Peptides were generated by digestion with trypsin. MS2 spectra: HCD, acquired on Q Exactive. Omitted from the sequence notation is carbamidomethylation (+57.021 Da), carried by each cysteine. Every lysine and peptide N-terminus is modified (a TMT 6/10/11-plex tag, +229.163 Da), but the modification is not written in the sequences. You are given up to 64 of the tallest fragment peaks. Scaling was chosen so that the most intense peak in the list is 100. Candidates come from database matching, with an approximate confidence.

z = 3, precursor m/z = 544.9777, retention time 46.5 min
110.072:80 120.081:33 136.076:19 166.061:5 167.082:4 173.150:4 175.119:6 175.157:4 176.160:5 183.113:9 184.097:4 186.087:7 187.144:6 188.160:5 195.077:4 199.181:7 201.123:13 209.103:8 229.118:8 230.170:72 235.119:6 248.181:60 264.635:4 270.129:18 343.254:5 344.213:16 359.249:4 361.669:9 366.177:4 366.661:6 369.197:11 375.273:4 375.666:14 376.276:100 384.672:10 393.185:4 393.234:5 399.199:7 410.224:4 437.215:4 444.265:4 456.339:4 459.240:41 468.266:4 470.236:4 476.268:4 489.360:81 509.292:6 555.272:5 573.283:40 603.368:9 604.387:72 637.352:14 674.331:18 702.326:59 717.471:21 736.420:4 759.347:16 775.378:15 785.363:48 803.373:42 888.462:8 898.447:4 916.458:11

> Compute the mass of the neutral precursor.
The m/z less the proton mass (1.00728), all multiplied by 3, is 1631.911 Da.

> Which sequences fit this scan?
NDNETLIDIK
Confidence in the match: high
Next best: none close

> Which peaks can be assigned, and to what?
376.276 is y1, 489.360 is y2, 230.170 is tag ion, 604.387 is y3, 702.326 is b4, 785.363 is b5-H2O, 803.373 is b5, 459.240 is b2, 573.283 is b3, 717.471 is y4, 674.331 is a4, 344.213 is b1, 775.378 is a5, 201.123 is internal-ID-CO, 916.458 is b6, 229.118 is internal-ID, 888.462 is a6, 555.272 is b3-H2O, 898.447 is b6-H2O, 359.249 is y1-NH3

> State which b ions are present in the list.
b1, b2, b3, b4, b5 and b6.

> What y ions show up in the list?
y1, y2, y3 and y4.